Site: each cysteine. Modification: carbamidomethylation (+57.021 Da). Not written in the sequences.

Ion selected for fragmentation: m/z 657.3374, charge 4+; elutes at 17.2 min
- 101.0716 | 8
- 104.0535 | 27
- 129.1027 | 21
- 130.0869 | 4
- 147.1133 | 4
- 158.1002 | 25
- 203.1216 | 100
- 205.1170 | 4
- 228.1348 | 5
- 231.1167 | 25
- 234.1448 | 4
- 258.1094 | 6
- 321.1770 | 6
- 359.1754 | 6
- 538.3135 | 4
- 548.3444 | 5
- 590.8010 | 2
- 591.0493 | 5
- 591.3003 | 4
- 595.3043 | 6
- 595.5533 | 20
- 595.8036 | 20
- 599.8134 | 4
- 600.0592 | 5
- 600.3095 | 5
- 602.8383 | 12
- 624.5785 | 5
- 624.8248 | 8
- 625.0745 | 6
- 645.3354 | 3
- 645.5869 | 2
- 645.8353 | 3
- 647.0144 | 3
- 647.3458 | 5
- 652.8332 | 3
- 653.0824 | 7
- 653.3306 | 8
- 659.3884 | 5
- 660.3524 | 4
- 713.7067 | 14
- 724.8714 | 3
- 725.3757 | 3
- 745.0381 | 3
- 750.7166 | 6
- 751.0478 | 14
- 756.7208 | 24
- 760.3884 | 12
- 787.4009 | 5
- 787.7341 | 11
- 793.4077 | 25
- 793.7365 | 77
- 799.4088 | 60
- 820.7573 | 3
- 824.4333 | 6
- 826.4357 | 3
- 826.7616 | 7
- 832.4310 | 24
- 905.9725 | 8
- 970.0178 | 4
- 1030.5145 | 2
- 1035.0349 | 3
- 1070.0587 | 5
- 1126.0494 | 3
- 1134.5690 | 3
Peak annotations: 147.1133 is y1 +K | 234.1448 is y2 +S | 321.1770 is y3 +S | 548.3444 is y5 +KV | 538.3135 is y9++ | 602.8383 is y10++ +E | 660.3524 is y11++ +D | 724.8714 is y12++ +E | 760.3884 is y13++ +A | 824.4333 is y14++ +K | 905.9725 is y15++ +Y | 970.0178 is y16++ +K | 647.0144 is y16+++ | 1070.0587 is y18++ +AE | 713.7067 is y18+++ | 1134.5690 is y19++ +E | 756.7208 is y19+++ | 799.4088 is y20+++ +Q | 832.4310 is y21+++ +V | 624.5785 is y21++++ | 231.1167 is b2 +MV | 359.1754 is b3 +Q | 129.1027 is y1-H2O | 130.0869 is y1-NH3 | 203.1216 is a2 | 652.8332 is precursor-H2O++++ | 653.0824 is precursor-NH3++++ | 228.1348 is int. VQ | 258.1094 is int. QE | 101.0716 is Q immonium | 104.0535 is M immonium | 624.8248 is y21++++ M+1 | 625.0745 is y21++++ M+2 | 647.3458 is y16+++ M+1 | 653.3306 is precursor-NH3++++ M+1 | 725.3757 is y12++ M+1
Leading candidate: MVQEAEKYKAEDEKQRDKVSSK
Confidence: 0.99
Modified residues: none; Molecular formula: C110H184N32O40S; Calculated mass: 2625.3068 Da; Intensity explained: 62%; Protein's organism: Homo sapiens; Measured neutral mass: 2625.320 Da; Order taken from the database: A5-E6, K14-D17, K18-V19

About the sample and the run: Sampled organism(s): Homo sapiens. Sample details: extract: whole proteome; method: triplex SILAC (light/medium/heavy), basic reversed-phase fractionation, Q Exactive; silac mix: light DMSO, medium lenalidomide 1 uM, heavy lenalidomide 10 uM; fraction: 12. The digest was prepared with trypsin. How were the ions fragmented? By HCD.